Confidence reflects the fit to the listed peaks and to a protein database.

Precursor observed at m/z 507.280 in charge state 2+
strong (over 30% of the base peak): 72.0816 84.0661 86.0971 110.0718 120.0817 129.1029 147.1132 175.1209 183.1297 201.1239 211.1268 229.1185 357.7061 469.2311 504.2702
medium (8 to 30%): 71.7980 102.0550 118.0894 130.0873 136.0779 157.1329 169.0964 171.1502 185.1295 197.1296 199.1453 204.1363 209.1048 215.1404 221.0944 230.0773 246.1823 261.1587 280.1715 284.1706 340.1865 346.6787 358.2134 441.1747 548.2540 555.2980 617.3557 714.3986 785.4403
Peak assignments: 147.1132 y1 | 246.1823 y2 | 504.2702 y4 | 617.3557 y5 | 714.3986 y6 | 357.7061 y6 2+ | 785.4403 y7 | 229.1185 b2 | 129.1029 y1-H2O | 130.0873 y1-NH3 | 102.0550 a1 | 201.1239 a2 | 169.0964 internal-AP | 340.1865 internal-PIE | 469.2311 internal-PIEE | 72.0816 Imm-V | 86.0971 Imm-L/I
Candidates:
  EVAPIEEVK	99%
PTMs: none; Monoisotopic mass: 1012.5441 Da; Bond coverage: 6 of 8; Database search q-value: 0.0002; Observed mass: 1012.545 Da; Residues whose order the peaks leave open: E1-V2

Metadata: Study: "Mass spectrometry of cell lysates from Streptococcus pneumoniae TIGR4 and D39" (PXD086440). The study covers Streptococcus pneumoniae TIGR4 and Streptococcus pneumoniae D39. Recorded for this sample: strain: TIGR4; genotype: wild type; material: cell lysate; extract: size-exclusion fractions 4-5, >10 kDa, SDS-PAGE band. Digest: trypsin. These spectra were measured on Q Exactive HF.